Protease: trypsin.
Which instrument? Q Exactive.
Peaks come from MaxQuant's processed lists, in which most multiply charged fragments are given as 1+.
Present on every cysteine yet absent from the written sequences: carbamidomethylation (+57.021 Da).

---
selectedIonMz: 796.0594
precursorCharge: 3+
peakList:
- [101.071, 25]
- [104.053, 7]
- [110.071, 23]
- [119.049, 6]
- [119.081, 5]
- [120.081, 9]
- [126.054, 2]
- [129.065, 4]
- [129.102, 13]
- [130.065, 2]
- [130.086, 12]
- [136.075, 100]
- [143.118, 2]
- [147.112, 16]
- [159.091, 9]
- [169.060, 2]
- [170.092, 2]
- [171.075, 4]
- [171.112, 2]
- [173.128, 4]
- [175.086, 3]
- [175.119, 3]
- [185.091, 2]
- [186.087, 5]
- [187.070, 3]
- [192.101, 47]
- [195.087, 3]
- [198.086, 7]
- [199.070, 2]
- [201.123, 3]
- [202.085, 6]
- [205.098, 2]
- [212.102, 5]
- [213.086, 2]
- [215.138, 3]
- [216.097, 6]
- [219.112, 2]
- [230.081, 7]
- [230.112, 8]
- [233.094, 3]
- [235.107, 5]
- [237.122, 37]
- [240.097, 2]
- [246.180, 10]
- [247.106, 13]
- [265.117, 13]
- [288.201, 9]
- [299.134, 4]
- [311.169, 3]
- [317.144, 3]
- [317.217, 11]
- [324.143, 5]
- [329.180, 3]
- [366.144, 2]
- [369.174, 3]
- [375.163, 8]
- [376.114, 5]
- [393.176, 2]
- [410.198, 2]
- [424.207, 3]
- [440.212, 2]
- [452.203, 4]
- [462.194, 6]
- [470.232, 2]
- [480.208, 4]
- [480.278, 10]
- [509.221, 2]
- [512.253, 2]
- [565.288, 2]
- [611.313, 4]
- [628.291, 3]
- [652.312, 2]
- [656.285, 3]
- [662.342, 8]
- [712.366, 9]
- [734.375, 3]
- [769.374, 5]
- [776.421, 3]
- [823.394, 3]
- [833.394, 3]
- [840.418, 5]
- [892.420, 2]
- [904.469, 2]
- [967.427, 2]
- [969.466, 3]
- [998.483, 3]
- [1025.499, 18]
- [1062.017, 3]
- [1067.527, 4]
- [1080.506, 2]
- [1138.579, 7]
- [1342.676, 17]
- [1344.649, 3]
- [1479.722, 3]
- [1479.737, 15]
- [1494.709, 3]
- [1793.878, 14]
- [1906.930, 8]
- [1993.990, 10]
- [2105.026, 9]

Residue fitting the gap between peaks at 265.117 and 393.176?
Difference 128.059, in line with glutamine (Q) (residue mass 128.059).

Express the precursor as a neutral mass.
(m/z − 1.00728) × 3 = 2385.156 Da.

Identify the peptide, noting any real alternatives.
YTQSLGAWHGFIGQQTMYAVK
Estimated confidence: 99%

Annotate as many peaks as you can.
136.075 imm(Y), 237.122 a(2), 101.071 imm(Q), 110.071 imm(H), 1025.499 y(9), 1342.676 y(12), 147.112 y(1), 1479.737 y(13), 1793.878 y(16), 265.117 b(2), 129.102 y(1)-H2O, 247.106 b(2)-H2O, 130.086 y(1)-NH3, 317.217 y(3), 1993.990 y(18), 246.180 y(2), 480.278 y(4), 2105.026 y(19)-NH3, 159.091 imm(W), 712.366 y(6), 120.081 imm(F), 230.112 int TQ, 375.163 b(3)-H2O, 104.053 imm(M), 1138.579 y(10), 198.086 int QS-H2O, 462.194 b(4)-H2O, 216.097 int QS, 840.418 y(7), 235.107 int YA, 212.102 int TQ-H2O, 186.087 int GQ, 324.143 int WH, 173.128 int SL-CO, 299.134 int TQS-H2O, 452.203 int GAWH, 129.065 int GA, 480.208 b(4), 611.313 y(5), 201.123 int SL, 233.094 int TM, 329.180 int QSL, 195.087 int HG, 311.169 int QSL-H2O, 823.394 y(7)-NH3, 317.144 int TQS, 205.098 int GF, 393.176 b(3), 143.118 int LG-CO, 171.112 int LG, 366.144 int MYA

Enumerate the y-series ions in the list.
y1, y2, y3, y4, y5, y6, y7, y9, y10, y12, y13, y16 and y18.

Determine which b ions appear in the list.
b2, b3 and b4.

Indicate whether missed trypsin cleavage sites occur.
It has none.

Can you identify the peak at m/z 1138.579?
At m/z 1138.579 the ion is y(10), which denotes the last 10 residues (IGQQTMYAVK), charge 1+.